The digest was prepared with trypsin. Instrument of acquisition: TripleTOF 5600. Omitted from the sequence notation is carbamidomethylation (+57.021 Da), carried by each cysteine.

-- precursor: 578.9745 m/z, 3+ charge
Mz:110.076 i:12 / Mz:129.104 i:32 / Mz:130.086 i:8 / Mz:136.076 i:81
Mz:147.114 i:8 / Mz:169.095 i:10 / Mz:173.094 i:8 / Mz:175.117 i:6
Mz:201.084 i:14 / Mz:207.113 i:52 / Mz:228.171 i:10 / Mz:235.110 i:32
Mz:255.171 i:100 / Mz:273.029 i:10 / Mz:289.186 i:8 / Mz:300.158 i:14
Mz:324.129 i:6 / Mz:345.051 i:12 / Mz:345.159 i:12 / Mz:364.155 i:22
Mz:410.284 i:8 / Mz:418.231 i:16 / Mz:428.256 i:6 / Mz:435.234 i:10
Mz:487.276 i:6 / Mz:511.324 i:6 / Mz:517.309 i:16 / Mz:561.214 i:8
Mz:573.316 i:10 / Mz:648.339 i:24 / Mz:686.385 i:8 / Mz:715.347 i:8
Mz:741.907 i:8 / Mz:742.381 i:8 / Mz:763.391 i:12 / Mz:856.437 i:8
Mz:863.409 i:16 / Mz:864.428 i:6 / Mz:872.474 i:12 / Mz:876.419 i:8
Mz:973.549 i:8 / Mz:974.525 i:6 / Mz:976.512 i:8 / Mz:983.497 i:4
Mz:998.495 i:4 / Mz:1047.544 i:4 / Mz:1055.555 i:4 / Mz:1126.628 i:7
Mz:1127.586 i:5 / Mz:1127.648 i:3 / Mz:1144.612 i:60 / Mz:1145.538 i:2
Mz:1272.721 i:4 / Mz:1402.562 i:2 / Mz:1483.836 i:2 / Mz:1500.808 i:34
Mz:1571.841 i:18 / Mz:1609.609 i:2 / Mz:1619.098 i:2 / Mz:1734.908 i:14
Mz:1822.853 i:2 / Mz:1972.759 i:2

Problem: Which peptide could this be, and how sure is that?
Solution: YAEVKPALTNMVEAAK
Chance of being right: 99%

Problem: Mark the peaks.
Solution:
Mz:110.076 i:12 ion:n/a / Mz:129.104 i:32 ion:y1-H2O / Mz:130.086 i:8 ion:y1-NH3 / Mz:136.076 i:81 ion:immonium Y
Mz:147.114 i:8 ion:y1 / Mz:169.095 i:10 ion:n/a / Mz:173.094 i:8 ion:n/a / Mz:175.117 i:6 ion:n/a
Mz:201.084 i:14 ion:n/a / Mz:207.113 i:52 ion:a2 / Mz:228.171 i:10 ion:internal VK / Mz:235.110 i:32 ion:b2
Mz:255.171 i:100 ion:n/a / Mz:273.029 i:10 ion:n/a / Mz:289.186 i:8 ion:y3 / Mz:300.158 i:14 ion:internal AEV
Mz:324.129 i:6 ion:n/a / Mz:345.051 i:12 ion:n/a / Mz:345.159 i:12 ion:internal NMV / Mz:364.155 i:22 ion:b3
Mz:410.284 i:8 ion:n/a / Mz:418.231 i:16 ion:y4 / Mz:428.256 i:6 ion:n/a / Mz:435.234 i:10 ion:n/a
Mz:487.276 i:6 ion:b9++ / Mz:511.324 i:6 ion:n/a / Mz:517.309 i:16 ion:n/a / Mz:561.214 i:8 ion:n/a
Mz:573.316 i:10 ion:n/a / Mz:648.339 i:24 ion:y6 / Mz:686.385 i:8 ion:y13++ / Mz:715.347 i:8 ion:b13-NH3++
Mz:741.907 i:8 ion:y14-H2O++ / Mz:742.381 i:8 ion:b7-NH3 / Mz:763.391 i:12 ion:n/a / Mz:856.437 i:8 ion:n/a
Mz:863.409 i:16 ion:n/a / Mz:864.428 i:6 ion:n/a / Mz:872.474 i:12 ion:b8 / Mz:876.419 i:8 ion:n/a
Mz:973.549 i:8 ion:b9 / Mz:974.525 i:6 ion:n/a / Mz:976.512 i:8 ion:y9 / Mz:983.497 i:4 ion:n/a
Mz:998.495 i:4 ion:n/a / Mz:1047.544 i:4 ion:y10 / Mz:1055.555 i:4 ion:n/a / Mz:1126.628 i:7 ion:n/a
Mz:1127.586 i:5 ion:y11-NH3 / Mz:1127.648 i:3 ion:n/a / Mz:1144.612 i:60 ion:y11 / Mz:1145.538 i:2 ion:n/a
Mz:1272.721 i:4 ion:y12 / Mz:1402.562 i:2 ion:n/a / Mz:1483.836 i:2 ion:n/a / Mz:1500.808 i:34 ion:y14
Mz:1571.841 i:18 ion:y15 / Mz:1609.609 i:2 ion:n/a / Mz:1619.098 i:2 ion:n/a / Mz:1734.908 i:14 ion:prec
Mz:1822.853 i:2 ion:n/a / Mz:1972.759 i:2 ion:n/a

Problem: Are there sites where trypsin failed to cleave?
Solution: No, none.

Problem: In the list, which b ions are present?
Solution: b2, b3, b8 and b9.

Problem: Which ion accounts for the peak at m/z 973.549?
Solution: The signal at m/z 973.549 is annotated b9: the first 9 residues (YAEVKPALT), charge 1+.